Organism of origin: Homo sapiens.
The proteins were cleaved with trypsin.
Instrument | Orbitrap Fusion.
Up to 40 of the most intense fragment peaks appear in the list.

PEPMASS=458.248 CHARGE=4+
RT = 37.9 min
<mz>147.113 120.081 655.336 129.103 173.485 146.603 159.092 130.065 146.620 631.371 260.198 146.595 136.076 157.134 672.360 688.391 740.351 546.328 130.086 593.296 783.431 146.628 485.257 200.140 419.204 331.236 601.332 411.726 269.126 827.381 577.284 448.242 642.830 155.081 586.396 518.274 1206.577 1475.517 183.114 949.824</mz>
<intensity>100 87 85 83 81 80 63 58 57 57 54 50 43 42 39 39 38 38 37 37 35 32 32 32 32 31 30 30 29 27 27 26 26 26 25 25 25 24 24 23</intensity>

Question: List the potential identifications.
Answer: FDRVHKWSEVNTAIK (prob. 99%)

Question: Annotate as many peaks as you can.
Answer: y1 +K (147.113), y2 +I (260.198), y3 +A (331.236), y5 +NT (546.328), b3 +FDR (419.204), b4 +V (518.274), b5 +H (655.336), b6 +K (783.431), b7++ +W (485.257), b9++ +SE (593.296), b10++ +V (642.830), y1-H2O (129.103), y1-NH3 (130.086), imm(F) (120.081), imm(W) (159.092)

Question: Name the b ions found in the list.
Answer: b3, b4, b5, b6, b7, b9 and b10.

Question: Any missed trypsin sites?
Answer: It contains 2, located after R3 and K6.

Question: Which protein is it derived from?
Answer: Ribose-5-phosphate isomerase (RPIA, P49247), residues 262 to 276.

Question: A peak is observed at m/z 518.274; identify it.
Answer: m/z 518.274 is assigned as b4, that is, the first 4 residues (FDRV), charge 1+.